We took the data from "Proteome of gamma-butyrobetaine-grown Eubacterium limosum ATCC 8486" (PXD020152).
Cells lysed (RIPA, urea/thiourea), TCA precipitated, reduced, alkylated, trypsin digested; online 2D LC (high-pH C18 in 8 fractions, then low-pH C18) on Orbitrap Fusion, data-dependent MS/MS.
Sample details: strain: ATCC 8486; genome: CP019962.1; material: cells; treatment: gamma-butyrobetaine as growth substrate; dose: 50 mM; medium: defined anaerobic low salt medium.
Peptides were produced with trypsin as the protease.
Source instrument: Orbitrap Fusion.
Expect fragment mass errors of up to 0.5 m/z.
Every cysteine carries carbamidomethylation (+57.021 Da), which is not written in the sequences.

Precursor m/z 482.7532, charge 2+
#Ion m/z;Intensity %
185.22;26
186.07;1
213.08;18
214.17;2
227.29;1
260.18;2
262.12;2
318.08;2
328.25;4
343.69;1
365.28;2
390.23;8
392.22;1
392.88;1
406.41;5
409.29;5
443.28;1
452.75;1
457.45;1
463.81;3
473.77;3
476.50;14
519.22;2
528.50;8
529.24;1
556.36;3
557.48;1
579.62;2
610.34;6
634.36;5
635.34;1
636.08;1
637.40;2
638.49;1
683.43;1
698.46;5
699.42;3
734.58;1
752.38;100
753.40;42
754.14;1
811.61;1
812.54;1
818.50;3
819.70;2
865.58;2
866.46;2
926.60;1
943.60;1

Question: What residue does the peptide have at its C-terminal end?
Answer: That is lysine (K).

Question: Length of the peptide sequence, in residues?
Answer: 8 residues.

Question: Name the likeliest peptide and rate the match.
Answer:
1. VIDEVFDK, 99%

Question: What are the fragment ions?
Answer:
409.29,y3
752.38,y6
865.58,y7
213.08,b2
328.25,b3
556.36,b5
818.50,b7
185.22,a2
473.77,parent-H2O++
557.48,b5 isotope
753.40,y6 isotope
819.70,b7 isotope
866.46,y7 isotope

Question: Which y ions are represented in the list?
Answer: y3, y6 and y7.

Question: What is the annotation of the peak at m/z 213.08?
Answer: m/z 213.08: b2, the first 2 residues (VI), charge 1+.

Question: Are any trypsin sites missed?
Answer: No site was missed.